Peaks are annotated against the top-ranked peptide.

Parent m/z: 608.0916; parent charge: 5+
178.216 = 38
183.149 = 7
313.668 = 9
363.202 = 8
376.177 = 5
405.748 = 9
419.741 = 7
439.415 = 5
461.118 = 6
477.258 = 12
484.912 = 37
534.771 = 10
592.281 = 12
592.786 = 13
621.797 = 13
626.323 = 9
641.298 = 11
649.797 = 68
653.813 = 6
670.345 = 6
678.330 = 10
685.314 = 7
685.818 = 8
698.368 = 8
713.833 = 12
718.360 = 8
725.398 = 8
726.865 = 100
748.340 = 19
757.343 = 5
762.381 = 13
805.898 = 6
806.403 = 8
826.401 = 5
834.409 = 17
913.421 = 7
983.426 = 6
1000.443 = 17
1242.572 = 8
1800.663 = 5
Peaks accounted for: 376.177: y3 +NDK; 641.298: y5 +HQ; 913.421: y8 +SGQ; 1000.443: y9 +S; 1242.572: y10 +K(+114.04); 621.797: y10++; 678.330: y11++ +L; 726.865: y12++ +P; 484.912: y12+++; 762.381: y13++ +A; 805.898: y14++ +S; 834.409: y15++ +G; 626.323: b5; 313.668: b5++; 725.398: b6 +V; 363.202: b6++; 419.741: b7++ +L; 477.258: b8++ +D; 534.771: b9++ +D; 592.281: b10++ +D; 649.797: b11++ +D; 685.314: b12++ +A; 713.833: b13++ +G; 757.343: b14++ +S; 983.426: y9-NH3; 718.360: y12-NH3++; 748.340: b14-H2O++; 461.118: int. DDDD; 592.786: b10++ isotope; 685.818: b12++ isotope; 806.403: y14++ isotope
Candidate: RKPEDVLDDDDAGSAPLK(+114.04)SSGQHQNDK, 0.99
PTMs: a diglycine remnant of ubiquitin on K18
Theoretical neutral mass: 3035.4180 Da
Precursor mass error: +1.2 ppm
Explained intensity: 84%
Bonds covered: 17 of 26
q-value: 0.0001
Source protein: Basigin (BSG, P35613)
Organism: Homo sapiens
Measured neutral mass: 3035.422 Da

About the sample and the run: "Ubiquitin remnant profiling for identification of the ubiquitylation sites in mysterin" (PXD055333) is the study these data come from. Organism: Homo sapiens. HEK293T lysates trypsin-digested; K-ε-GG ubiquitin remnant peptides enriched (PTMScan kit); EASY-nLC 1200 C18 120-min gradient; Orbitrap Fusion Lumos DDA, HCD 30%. Sample details: strain: HEK293T; material: cells; genotype: mysterin RING finger and RZ finger mutant (H4014N/H4509A) overexpression; extract: K-ε-GG ubiquitin remnant peptide enrichment. Protease for the digest: trypsin. Instrument used: Orbitrap Fusion Lumos. Fragmentation used: HCD.